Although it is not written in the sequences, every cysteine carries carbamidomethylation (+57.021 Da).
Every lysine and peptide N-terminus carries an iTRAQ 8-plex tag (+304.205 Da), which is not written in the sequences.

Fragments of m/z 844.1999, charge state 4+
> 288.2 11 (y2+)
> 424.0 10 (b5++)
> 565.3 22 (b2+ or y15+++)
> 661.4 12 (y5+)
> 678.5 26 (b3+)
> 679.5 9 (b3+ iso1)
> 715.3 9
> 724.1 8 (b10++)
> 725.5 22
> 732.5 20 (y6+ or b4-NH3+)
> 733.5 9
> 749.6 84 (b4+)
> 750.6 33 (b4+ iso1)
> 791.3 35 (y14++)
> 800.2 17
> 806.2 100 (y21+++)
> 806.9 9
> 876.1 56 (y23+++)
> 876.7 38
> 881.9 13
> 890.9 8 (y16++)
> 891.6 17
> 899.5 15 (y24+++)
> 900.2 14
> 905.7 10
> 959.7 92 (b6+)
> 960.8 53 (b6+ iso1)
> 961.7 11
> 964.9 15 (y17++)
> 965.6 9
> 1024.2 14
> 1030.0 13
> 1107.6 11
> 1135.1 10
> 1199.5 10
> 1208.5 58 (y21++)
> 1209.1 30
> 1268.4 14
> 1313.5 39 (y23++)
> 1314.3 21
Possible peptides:
1. LFLAPLPCTEFSLGQQLLHATAEEDLR (confidence 90%)
Modified residues: only the fixed ones | Molecular formula: C145[13C]7H241N38[15N]O45S | Theoretical neutral mass: 3372.7695 Da | Matched intensity: 70% | Backbone bonds with an ion: 9 of 26 | Observed mass: 3372.770 Da

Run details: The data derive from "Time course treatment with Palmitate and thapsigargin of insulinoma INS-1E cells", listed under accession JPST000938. Species of origin: Rattus rattus. Experimental condition: material: INS-1E insulinoma cells; strain: INS-1E. Protein cleavage by trypsin. Setup: LTQ Orbitrap Velos, CID. Fragment m/z values are accurate only to about 0.5.